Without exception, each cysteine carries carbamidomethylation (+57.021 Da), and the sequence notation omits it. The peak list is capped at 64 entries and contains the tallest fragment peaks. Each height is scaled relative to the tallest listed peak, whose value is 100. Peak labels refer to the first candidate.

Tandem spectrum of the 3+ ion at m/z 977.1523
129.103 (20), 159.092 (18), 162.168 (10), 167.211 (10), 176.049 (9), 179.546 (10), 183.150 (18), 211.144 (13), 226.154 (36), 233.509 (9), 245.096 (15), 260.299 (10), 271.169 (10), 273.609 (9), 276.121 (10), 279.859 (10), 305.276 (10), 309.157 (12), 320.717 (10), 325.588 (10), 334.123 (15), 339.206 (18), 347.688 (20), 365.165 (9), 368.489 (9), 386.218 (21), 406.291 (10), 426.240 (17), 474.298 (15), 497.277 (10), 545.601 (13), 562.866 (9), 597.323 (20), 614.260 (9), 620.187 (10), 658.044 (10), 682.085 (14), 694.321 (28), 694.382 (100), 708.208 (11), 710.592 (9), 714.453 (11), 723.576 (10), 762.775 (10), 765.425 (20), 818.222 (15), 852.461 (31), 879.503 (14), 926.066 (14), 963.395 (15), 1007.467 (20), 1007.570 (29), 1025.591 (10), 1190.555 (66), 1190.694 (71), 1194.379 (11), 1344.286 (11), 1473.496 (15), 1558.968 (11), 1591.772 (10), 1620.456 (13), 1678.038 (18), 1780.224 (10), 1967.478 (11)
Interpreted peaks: y3 = 386.218; y6^2 = 347.688; imm W = 159.092
Possible peptides:
  ANGNPKPTVQWM(ox)VNGEPLQSAPPNPNR (0.60)
Neutral mass: 2928.435 Da

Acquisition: Sampled organism(s): Homo sapiens. Experimental condition: clinical group: histologically normal; time: adult; material: frontal cortex; extract: basic reversed-phase peptide fractionation; method: basic reversed-phase fractionation, LTQ Orbitrap Elite; fraction: 15. Proteolysis: trypsin. MS2 fragmentation method: HCD.